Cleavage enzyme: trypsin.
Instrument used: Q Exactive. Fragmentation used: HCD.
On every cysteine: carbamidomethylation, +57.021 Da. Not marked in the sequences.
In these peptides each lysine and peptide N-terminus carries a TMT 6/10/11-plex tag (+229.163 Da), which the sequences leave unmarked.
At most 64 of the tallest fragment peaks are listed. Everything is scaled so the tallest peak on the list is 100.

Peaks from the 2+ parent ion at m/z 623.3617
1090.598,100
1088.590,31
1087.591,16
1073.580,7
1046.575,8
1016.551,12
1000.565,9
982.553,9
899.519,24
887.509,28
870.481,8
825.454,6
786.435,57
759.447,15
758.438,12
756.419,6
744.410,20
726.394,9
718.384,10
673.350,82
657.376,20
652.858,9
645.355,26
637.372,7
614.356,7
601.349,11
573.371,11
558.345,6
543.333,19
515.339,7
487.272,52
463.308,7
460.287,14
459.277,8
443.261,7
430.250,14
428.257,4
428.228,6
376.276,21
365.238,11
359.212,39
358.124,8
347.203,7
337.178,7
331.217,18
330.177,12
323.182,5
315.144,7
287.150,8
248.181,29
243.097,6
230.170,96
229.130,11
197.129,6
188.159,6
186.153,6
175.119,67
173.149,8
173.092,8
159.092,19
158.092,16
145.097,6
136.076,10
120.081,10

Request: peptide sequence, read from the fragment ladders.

With a charge of 2+, the precursor at m/z 623.3617 amounts to 1244.709 Da as a neutral molecule.

The y ladder begins at 19.018 (water plus a proton) and is read from the C-terminus:
y1 175.119: +156.101 = R
y3 347.203: +172.084 = perhaps A + T (order unknown)
y4 460.287: +113.084 = L/I
y5 573.371: +113.084 = L/I
y6 759.447: +186.076 = W
y7 887.509: +128.062 = Q
Last y ion to MH+: 358.21 = E with the terminal +229.16

Starting from a proton (1.007), the b series reads from the N-terminus:
b1 359.212: +358.205 = E with the terminal +229.16
b2 487.272: +128.060 = Q
b3 673.350: +186.078 = W
b4 786.435: +113.085 = L/I
b5 899.519: +113.084 = L/I
b6 1000.565: +101.046 = T
Taking water and the last b ion from MH+ leaves 227.14 = perhaps A + R, or L/I + N, or Q + V (order unknown)

From b 1000.565, y 175.119 and the neutral mass: 71.04 = A

The assignment is EQWILTAR, and calculation gives its mass as 1244.708 Da. These steps cannot tell L from I.

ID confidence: very high, 99%
Assignments:
145.097,int. TA-CO
158.092,y1-NH3
159.092,imm. W
173.092,int. TA
175.119,y1
229.130,y2-NH3
230.170,tag ion
287.150,int. QW-CO
315.144,int. QW
330.177,y3-NH3
331.217,a1
347.203,y3
359.212,b1
428.228,int. QWI
443.261,y4-NH3
459.277,a2
460.287,y4
487.272,b2
573.371,y5
614.356,precursor-H2O 2+
645.355,a3
673.350,b3
758.438,a4
759.447,y6
786.435,b4
870.481,y7-NH3
887.509,y7
899.519,b5
982.553,b6-H2O
1000.565,b6